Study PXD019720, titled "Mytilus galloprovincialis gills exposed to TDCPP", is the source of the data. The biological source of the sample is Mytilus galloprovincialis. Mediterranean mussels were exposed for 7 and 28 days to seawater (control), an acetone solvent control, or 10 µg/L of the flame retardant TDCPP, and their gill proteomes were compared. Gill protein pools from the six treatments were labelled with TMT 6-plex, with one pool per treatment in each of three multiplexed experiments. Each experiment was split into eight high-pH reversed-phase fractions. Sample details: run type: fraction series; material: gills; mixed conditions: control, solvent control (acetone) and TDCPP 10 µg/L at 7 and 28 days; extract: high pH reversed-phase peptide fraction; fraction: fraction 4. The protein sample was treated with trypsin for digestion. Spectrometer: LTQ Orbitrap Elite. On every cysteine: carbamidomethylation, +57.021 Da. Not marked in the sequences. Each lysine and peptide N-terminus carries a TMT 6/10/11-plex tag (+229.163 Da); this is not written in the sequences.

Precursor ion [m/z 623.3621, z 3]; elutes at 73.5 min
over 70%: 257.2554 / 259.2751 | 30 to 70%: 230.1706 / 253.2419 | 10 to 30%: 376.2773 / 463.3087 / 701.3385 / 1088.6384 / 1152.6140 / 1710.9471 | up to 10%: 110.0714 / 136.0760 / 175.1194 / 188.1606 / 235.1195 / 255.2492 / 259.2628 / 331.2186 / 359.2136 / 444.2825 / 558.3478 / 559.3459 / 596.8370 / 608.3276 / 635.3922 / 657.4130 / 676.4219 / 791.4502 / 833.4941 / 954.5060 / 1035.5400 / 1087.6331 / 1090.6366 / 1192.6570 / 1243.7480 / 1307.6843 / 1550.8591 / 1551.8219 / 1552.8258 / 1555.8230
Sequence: EKPTYDNVSK
Match probability: 0.90
Modified residues: only the fixed ones
Molecular formula: C75[13C]12H141N16[15N]3O25
Monoisotopic mass: 1867.0660 Da
Error: -0.8 ppm
Bonds covered: 7 of 9
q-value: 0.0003
Source protein: Cytochrome P450, family 3, subfamily A (MGAL_10B069693, A0A8B6HSF8)
Species: Mytilus galloprovincialis
Observed mass: 1867.064 Da
Residues the ladder does not order: P3-T4, N7-V8
Fragment assignments: 136.0760 (Imm-Y), 230.1706 (intact tag), 331.2186 (a1), 359.2136 (b1), 376.2773 (y1), 463.3087 (y2), 596.8370 (b6(2+)), 676.4219 (y4), 791.4502 (y5), 954.5060 (y6), 1152.6140 (y8), 1192.6570 (b6)